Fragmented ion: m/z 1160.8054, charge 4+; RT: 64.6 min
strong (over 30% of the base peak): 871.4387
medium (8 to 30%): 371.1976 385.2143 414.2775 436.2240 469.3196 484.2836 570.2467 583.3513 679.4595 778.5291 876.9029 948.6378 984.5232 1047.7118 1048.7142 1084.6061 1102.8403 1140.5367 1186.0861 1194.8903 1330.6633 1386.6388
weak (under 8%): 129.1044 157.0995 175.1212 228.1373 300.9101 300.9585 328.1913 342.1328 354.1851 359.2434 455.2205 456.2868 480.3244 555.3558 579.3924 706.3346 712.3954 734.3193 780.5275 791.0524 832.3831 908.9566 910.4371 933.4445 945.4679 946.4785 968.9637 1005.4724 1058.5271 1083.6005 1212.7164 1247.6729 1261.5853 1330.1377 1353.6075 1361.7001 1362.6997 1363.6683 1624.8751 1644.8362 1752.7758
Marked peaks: 910.4371 = y7, 706.3346 = y11²⁺, 1752.7758 = y14, 876.9029 = y14²⁺, 933.4445 = y15²⁺, 968.9637 = y16²⁺, 1186.0861 = y20²⁺, 791.0524 = y20³⁺, 1005.4724 = y26³⁺, 1102.8403 = y28³⁺, 1140.5367 = y29³⁺, 1194.8903 = y30³⁺, 157.0995 = b2, 371.1976 = b4, 484.2836 = b5, 583.3513 = b6, 712.3954 = b7, 1058.5271 = b10, 129.1044 = a2, 456.2868 = a5, 555.3558 = a6, 328.1913 = internal-VDL, 342.1328 = internal-PED, 455.2205 = internal-IPED
Possible identities:
- GVVDLVEM(ox)QAYLYENELGDDPHTVAIPEDMQELAEEYRDK, probability 0.90
Modified residues: oxidation on M8 | Chemical formula: C201H307N49O73S2 | Monoisotopic mass: 4639.1258 Da | Precursor mass error: +14.4 ppm | Share of listed intensity explained: 33% | Bonds covered: 15 of 39 | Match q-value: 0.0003 | From protein: Elongation factor G (fusA, A0A1D2JVD7) | Protein positions: 174-213 | Precursor neutral mass: 4639.192 Da

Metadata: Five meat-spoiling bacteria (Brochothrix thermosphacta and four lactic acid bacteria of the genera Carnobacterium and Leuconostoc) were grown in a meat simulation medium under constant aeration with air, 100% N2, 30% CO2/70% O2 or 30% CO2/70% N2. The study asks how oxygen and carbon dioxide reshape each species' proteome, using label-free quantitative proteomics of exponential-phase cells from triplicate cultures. Experimental condition: material: bacterial cells; medium: meat simulation medium; time: exponential growth phase. The enzyme used for digestion was trypsin. Instrument: Q Exactive HF-X; fragmentation: HCD.